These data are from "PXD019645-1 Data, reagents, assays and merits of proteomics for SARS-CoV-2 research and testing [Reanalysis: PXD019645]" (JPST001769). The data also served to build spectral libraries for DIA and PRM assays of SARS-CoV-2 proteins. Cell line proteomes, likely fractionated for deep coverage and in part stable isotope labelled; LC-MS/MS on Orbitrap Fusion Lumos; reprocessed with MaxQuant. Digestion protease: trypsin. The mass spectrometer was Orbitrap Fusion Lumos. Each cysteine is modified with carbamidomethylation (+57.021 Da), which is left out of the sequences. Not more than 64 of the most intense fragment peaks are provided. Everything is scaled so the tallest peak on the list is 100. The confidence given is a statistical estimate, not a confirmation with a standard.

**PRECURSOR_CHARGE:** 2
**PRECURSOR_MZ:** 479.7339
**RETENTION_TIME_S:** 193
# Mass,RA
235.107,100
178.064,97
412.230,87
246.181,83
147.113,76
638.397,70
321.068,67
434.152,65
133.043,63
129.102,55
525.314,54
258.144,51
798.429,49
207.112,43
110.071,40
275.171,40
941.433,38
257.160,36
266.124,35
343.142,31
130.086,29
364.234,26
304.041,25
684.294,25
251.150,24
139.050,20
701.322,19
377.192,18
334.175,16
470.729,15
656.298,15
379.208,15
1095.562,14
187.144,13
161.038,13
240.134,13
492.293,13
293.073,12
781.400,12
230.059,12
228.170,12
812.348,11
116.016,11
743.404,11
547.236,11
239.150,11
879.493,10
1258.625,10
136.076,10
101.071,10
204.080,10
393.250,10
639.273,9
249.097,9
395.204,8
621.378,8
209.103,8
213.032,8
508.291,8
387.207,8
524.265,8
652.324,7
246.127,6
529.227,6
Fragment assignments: y1 = 147.113, y2 = 275.171, y3 = 412.230, y4 = 525.314, y5 = 638.397, y6 = 798.429, b2 = 321.068, b3 = 434.152, b4 = 547.236, b5 = 684.294, b6 = 812.348, y1-H2O = 129.102, y1-NH3 = 130.086, y2-H2O = 257.160, y2-NH3 = 258.144, y3-NH3 = 395.204, y4-NH3 = 508.291, y6-NH3 = 781.400, b4-H2O = 529.227, a1 = 133.043, a2 = 293.073, a5 = 656.298, prec-H2O++ = 470.729, internal LH = 251.150, internal HQ = 266.124, internal LLH = 364.234, internal LHQ = 379.208, internal CLL = 387.207, internal LLHQ = 492.293, internal CLLH = 524.265, Q immonium = 101.071, H immonium = 110.071
Possible identities:
1) CCLLHQK (99%)
Calculated monoisotopic mass: 957.4524 Da
Error: +0.8 ppm
Backbone bonds with an ion: 6 of 6
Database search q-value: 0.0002
Neutral mass: 957.453 Da